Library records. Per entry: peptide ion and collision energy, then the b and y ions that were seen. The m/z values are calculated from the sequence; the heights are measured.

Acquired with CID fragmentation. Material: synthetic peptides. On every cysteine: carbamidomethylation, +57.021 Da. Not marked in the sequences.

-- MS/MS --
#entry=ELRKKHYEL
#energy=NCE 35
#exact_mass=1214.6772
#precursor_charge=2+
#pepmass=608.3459
#m/z	Intensität	Zuordnung
243.134	93	b2
396.746	70	b6++
399.235	93	b3
424.208	70	y3
478.277	349	b7++
487.283	93	y7++
527.330	163	b4
542.799	814	b8++
543.825	1000	y8++
561.267	442	y4
655.425	465	b5
689.362	140	y5
792.484	209	b6
817.457	116	y6
955.547	23	b7

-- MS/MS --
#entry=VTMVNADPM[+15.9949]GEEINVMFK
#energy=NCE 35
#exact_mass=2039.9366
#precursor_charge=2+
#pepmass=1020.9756
#m/z	Intensität	Zuordnung
294.181	20	y2
332.164	20	b3
425.222	170	y3
431.232	70	b4
524.290	40	y4
545.275	50	b5
616.312	70	b6
638.333	130	y5
655.810	80	y11++
713.323	50	y12++
731.339	250	b7
751.417	70	y6
805.863	80	y14++
855.397	110	y15++
880.460	90	y7
920.918	140	y16++
971.441	40	y17++
975.427	50	b9
1009.502	30	y8
1066.524	70	y9
1161.491	60	b11
1213.559	40	y10
1290.534	30	b12
1310.612	1000	y11
1403.618	70	b13
1425.639	360	y12
1496.676	150	y13
1517.661	30	b14
1610.719	180	y14
1616.729	130	b15
1709.787	10	y15
1747.770	30	b16
1894.838	30	b17

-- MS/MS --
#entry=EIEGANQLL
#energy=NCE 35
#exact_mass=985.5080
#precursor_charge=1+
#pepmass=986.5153
#m/z	Intensität	Zuordnung
372.177	40	b3
373.245	20	y3
487.287	60	y4
500.235	80	b5
558.325	10	y5
614.278	80	b6
615.346	90	y6
742.337	360	b7
744.389	310	y7
855.421	1000	b8

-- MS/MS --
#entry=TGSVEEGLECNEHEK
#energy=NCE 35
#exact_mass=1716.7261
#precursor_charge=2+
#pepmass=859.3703
#m/z	Intensität	Zuordnung
276.155	40	y2
345.177	30	b4
413.214	130	y3
474.219	60	b5
542.257	80	y4
558.243	50	y9++
603.262	80	b6
622.764	70	y10++
656.300	170	y5
660.284	30	b7
687.286	200	y11++
721.796	20	b13++
736.820	320	y12++
773.368	100	b8
780.336	300	y13++
786.318	130	b14++
808.846	100	y14++
816.331	570	y6
902.410	80	b9
945.373	630	y7
1058.457	230	y8
1062.441	50	b10
1115.479	1000	y9
1176.484	30	b11
1244.521	520	y10
1305.526	80	b12
1373.564	320	y11
1442.585	150	b13
1472.632	10	y12
1571.628	80	b14

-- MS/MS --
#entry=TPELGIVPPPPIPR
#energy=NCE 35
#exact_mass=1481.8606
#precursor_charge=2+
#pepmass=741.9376
#m/z	Intensität	Zuordnung
272.172	30	y2
328.150	20	b3
441.234	30	b4
482.309	10	y4
498.256	20	b5
579.361	20	y5
611.340	150	b6
676.414	40	y6
710.408	600	b7
773.467	1000	y7
807.461	10	b8
872.535	170	y8
985.619	30	y9
1042.641	60	y10
1155.725	10	y11
1211.703	30	b12

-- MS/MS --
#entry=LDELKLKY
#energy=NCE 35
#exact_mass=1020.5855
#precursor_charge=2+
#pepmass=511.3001
#m/z	Intensität	Zuordnung
182.081	742	y1
229.118	787	b2
310.176	315	y2
332.723	34	y5++
356.716	22	b6++
358.161	517	b3
397.245	686	y6++
420.763	876	b7++
423.260	315	y3
454.758	910	y7++
471.245	416	b4
551.355	607	y4
599.340	259	b5
664.439	674	y5
712.424	719	b6
793.482	955	y6
840.519	1000	b7
908.509	371	y7

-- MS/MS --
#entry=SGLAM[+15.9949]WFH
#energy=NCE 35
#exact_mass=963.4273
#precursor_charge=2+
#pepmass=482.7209
#m/z	Intensität	Zuordnung
156.077	80	y1
258.145	420	b3
303.145	140	y2
318.634	10	y4++
329.182	170	b4
354.152	60	y5++
410.694	990	y6++
439.205	140	y7++
476.217	110	b5
489.224	130	y3
636.260	540	y4
662.297	70	b6
707.297	1000	y5
809.365	70	b7
820.381	50	y6

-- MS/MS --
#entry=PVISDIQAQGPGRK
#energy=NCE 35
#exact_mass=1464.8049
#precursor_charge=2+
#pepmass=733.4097
#m/z	Intensität	Zuordnung
303.214	10	y2
310.213	120	b3
397.245	50	b4
421.236	20	y8++
457.288	160	y4
477.778	110	y9++
512.271	410	b5
514.310	540	y5
535.291	40	y10++
578.807	220	y11++
625.356	180	b6
635.349	1000	y12++
642.368	270	y6
660.357	220	b13++
684.883	190	y13++
713.405	480	y7
753.414	100	b7
824.451	200	b8
841.464	520	y8
952.510	140	b9
954.548	610	y9
1009.531	50	b10
1069.575	230	y10
1156.607	510	y11
1269.691	240	y12
1319.707	20	b13
1368.759	20	y13

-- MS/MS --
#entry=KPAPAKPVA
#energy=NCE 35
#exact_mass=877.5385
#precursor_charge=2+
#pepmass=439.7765
#m/z	Intensität	Zuordnung
207.639	34	y4++
226.155	224	b2
286.176	276	y3
291.684	121	y6++
297.192	310	b3
327.203	69	y7++
375.729	466	y8++
394.245	52	b4
395.253	1000	b8++
465.282	86	b5
582.361	362	y6
593.377	328	b6
653.398	328	y7
750.451	362	y8
789.498	34	b8

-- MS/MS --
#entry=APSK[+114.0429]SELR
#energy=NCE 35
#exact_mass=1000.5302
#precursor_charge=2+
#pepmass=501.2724
#m/z	Intensität	Zuordnung
169.097	30	b2
175.119	60	y1
256.129	20	b3
288.203	150	y2
373.711	40	y5++
417.246	400	y3
465.754	1000	y7++
504.278	60	y4
585.299	50	b5
714.342	60	b6
746.416	90	y5
827.426	60	b7
833.448	190	y6
930.500	10	y7

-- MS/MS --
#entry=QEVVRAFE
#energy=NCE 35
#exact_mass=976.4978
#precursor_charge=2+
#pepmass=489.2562
#m/z	Intensität	Zuordnung
148.060	222	y1
258.108	111	b2
295.129	444	y2
360.706	222	y6++
366.166	111	y3
415.730	222	b7++
522.267	1000	y4
621.336	444	y5
720.404	333	y6